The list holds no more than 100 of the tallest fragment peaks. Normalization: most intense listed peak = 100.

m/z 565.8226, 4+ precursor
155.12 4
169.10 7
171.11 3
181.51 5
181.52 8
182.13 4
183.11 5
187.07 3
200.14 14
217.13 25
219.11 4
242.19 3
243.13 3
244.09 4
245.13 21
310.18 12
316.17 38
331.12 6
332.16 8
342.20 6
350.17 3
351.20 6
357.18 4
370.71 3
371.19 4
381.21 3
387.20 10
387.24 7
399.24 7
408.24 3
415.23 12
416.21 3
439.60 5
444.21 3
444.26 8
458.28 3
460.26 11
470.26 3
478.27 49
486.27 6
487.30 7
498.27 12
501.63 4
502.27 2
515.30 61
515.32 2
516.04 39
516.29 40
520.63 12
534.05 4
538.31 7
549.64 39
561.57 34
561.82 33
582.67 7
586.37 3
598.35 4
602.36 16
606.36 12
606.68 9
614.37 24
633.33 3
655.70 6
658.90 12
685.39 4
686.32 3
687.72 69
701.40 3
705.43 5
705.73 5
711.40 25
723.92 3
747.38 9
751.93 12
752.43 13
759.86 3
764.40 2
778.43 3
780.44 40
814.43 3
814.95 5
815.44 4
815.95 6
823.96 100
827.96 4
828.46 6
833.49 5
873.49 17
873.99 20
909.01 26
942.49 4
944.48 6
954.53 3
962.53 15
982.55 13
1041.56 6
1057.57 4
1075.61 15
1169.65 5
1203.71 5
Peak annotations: 310.18 [y2+] | 381.21 [y3+] | 478.27 [y4+] | 606.36 [y5+] | 705.43 [y6+] | 833.49 [y7+] | 962.53 [y8+] | 1075.61 [y9+] | 538.31 [y9++] | 1203.71 [y10+] | 602.36 [y10++] | 658.90 [y11++] | 439.60 [y11+++] | 751.93 [y13++] | 501.63 [y13+++] | 780.44 [y14++] | 520.63 [y14+++] | 823.96 [y15++] | 549.64 [y15+++] | 873.49 [y16++] | 582.67 [y16+++] | 909.01 [y17++] | 982.55 [y18++] | 687.72 [y19+++] | 516.04 [y19++++] | 711.40 [y20+++] | 200.14 [b2+] | 444.26 [b4+] | 515.30 [b5+] | 614.37 [b6+] | 701.40 [b7+] | 351.20 [b7++] | 815.44 [b9+] | 944.48 [b10+] | 1057.57 [b11+] | 778.43 [b15++] | 827.96 [b16++] | 460.26 [y4-H2O+] | 814.95 [y15-H2O++] | 182.13 [b2-H2O+] | 183.11 [b2-NH3+] | 498.27 [b5-NH3+] | 342.20 [b7-H2O++] | 370.71 [b8-H2O++] | 487.30 [a5+] | 586.37 [a6+] | 561.57 [prec-NH3++++] | 169.10 [internal AP] | 171.11 [internal AV] | 187.07 [internal GE] | 217.13 [internal PF-CO] | 219.11 [internal FA] | 242.19 [internal LK] | 243.13 [internal EL] | 244.09 [internal GGE] | 245.13 [internal PF] | 316.17 [internal APF] | 331.12 [internal SGGE] | 332.16 [internal PAY] | 357.18 [internal EQV] | 371.19 [internal LEQ] | 387.20 [internal APFA] | 415.23 [internal PFAV] | 470.26 [internal LEQV] | 502.27 [internal PFAVS] | 516.29 [y19++++ M+1] | 561.82 [prec-NH3++++ M+1] | 752.43 [y13++ M+1] | 828.46 [b16++ M+1] | 873.99 [y16++ M+1]
Possible identities:
- KAPFAVSGGELKLEQVKPAYK [near certain, 99%]
Elemental formula: C105H170N26O29 | Calculated mass: 2259.2627 Da | Mass error: -0.6 ppm | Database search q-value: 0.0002 | Order not shown by the fragments: Y20-K21

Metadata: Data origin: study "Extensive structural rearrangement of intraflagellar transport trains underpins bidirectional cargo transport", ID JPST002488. organism=Chlamydomonas reinhardtii. Cleaved with trypsin. Mass spectrometer used: Orbitrap Eclipse.